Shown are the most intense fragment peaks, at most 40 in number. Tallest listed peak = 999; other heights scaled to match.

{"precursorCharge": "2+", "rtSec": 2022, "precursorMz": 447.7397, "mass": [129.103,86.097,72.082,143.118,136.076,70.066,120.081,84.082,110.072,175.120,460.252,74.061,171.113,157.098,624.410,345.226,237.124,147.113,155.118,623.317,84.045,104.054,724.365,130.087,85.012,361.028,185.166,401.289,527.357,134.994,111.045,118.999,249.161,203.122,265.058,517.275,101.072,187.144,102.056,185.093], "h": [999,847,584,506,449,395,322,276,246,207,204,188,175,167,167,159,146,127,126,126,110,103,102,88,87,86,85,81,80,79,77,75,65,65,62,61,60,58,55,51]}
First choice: GLTYDVAR (prob. 99%)
Formula: C39H63N11O13; Matched intensity: 45%; Bond coverage: 5 of 7; Protein match: Putative fructose-biphosphate aldolase (fba, Q1PYR9); Position in protein: 99-106; Species: Kuenenia stuttgartiensis
Labelled peaks:
y1	175.12
y3	345.23
y4	460.25
y5	623.32
y6	724.37
b2	171.11
a2	143.12
imm V	72.08
imm T	74.06
imm L/I	86.10
imm Y	136.08

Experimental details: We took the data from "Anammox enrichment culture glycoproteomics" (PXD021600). Organisms in this study: Candidatus Kuenenia stuttgartensis and Candidatus Brocadia sapporoensis. The proteins underwent trypsin digestion. Fragmentation by HCD; spectra measured on Q Exactive.